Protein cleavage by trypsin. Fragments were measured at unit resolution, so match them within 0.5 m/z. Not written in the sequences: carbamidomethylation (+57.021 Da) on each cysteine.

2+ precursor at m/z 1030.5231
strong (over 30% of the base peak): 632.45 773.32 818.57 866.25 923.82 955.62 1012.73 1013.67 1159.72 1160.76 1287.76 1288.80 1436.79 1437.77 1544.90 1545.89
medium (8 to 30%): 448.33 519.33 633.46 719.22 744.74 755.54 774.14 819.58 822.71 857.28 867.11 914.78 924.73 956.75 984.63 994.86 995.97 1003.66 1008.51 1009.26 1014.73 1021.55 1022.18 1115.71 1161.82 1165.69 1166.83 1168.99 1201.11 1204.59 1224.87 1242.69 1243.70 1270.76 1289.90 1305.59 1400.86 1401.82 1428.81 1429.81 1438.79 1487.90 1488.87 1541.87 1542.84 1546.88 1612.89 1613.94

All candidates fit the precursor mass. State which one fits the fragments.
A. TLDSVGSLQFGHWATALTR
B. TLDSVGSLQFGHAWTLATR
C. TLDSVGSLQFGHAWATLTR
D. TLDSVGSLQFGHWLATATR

D fits best. Per candidate, the matched b and y ions number 16 for A, 15 for B, 14 for C and 21 for D.

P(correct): 99%
Labelled peaks:
mz,ion
448.33,y4
519.33,y5 +A
632.45,y6 +L
818.57,y7 +W
955.62,y8 +H
1012.73,y9 +G
1159.72,y10 +F
1287.76,y11 +Q
1400.86,y12 +L
1487.90,y13 +S
744.74,y13(2+)
1544.90,y14 +G
822.71,y15(2+) +V
866.25,y16(2+) +S
923.82,y17(2+) +D
1242.69,b12
1428.81,b13 +W
1541.87,b14 +L
1612.89,b15 +A
1270.76,y11-17
755.54,b8-18
773.32,y14(2+) or b8
1021.55,p-18(2+)
633.46,y6 iso1
819.58,y7 iso1
956.75,y8 iso1
1013.67,y9 iso1
1160.76,y10 iso1
1243.70,b12 iso1
1288.80,y11 iso1
1401.82,y12 iso1
1429.81,b13 iso1
1542.84,b14 iso1
1545.89,y14 iso1
1613.94,b15 iso1